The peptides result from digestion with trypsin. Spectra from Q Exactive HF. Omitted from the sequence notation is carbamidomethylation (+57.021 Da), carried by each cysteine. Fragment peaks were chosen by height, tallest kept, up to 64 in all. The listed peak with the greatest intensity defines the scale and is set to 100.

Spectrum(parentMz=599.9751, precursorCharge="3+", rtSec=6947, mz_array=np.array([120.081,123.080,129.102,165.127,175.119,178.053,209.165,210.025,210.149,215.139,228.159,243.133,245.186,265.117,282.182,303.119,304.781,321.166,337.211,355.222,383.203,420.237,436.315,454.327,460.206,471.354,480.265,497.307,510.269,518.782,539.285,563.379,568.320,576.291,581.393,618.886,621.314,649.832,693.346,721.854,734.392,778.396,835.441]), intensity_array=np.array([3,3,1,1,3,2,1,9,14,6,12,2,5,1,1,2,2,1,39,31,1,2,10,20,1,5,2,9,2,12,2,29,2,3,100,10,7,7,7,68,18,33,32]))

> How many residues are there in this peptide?
Its length is 16 residues.

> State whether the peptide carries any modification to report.
No modifications to list.

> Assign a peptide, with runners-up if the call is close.
ELLGSFDASLREYAAR
Confidence: very high

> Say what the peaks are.
y13(2+)	721.854
y14(2+)	778.396
y9(2+)	518.782
y11(2+)	649.832
y12(2+)	693.346
a2	215.139
y1	175.119
y10(2+)	576.291
imm(F)	120.081
b2	243.133
y9-NH3(2+)	510.269
y6(2+)	383.203

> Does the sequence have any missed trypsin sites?
The chain stayed uncut after R11, which makes 1.